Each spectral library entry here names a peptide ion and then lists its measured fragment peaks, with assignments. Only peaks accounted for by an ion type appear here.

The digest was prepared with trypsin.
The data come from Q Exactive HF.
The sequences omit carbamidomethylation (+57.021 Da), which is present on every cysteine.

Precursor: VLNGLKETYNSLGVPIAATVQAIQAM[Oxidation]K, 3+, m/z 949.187
1489.801|33% "b14 13C"
1488.800|29% "b14"
1471.772|15% "b14-NH3"
1390.755|17% "b13 13C"
1389.741|15% "b13"
1357.747|100% "y13"
1293.742|63% "y13-CH4SO"
1201.613|8% "b11-H2O"
1147.611|47% "y11"
1132.595|13% "b10"
1018.545|15% "b9"
855.491|8% "b8"
805.423|22% "y7"
788.398|17% "y7-NH3"
754.438|18% "b7"
686.860|15% "b13-NH3 2+"
679.374|44% "y13 2+"
677.364|27% "y6"
670.369|5% "y13-H2O 2+"
647.381|7% "y13-CH4SO 2+"
610.319|20% "b11 2+"
606.326|14% "y5"
601.808|15% "b11-NH3 2+"
553.335|7% "internal PIAATV"
497.310|6% "b5"
493.242|22% "y4"
476.219|5% "y4-NH3"
469.314|5% "a5"
429.242|6% "y4-CH4SO"
384.223|17% "b4"
365.185|23% "y3"
327.202|6% "b3"
313.186|5% "internal QAI"
301.187|6% "y3-CH4SO"
294.147|7% "y2"
285.155|6% "internal LNG"
258.144|7% "internal KE"
213.159|15% "b2"
211.143|32% "internal PI"
197.129|3% "internal VP"
185.164|21% "a2"
183.149|76% "internal PI-CO"
Certainty: high, 99%

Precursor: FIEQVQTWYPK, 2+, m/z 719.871
1178.572|18% "y9"
1049.539|5% "y8"
921.485|6% "y7"
822.414|13% "y6"
694.354|6% "y5"
593.308|4% "y4"
407.227|25% "y3"
371.190|4% "internal IEQ"
339.166|4% "y5-NH3 2+"
261.159|24% "b2"
258.107|12% "internal EQ"
244.165|50% "y2"
243.133|4% "internal IE"
240.097|8% "internal EQ-H2O"
233.164|100% "a2"
228.133|6% "internal QV"
226.155|5% "y2-H2O"
215.138|4% "internal IE-CO"
200.139|5% "internal QV-CO"
159.092|5% "imm W"
Certainty: high, 99%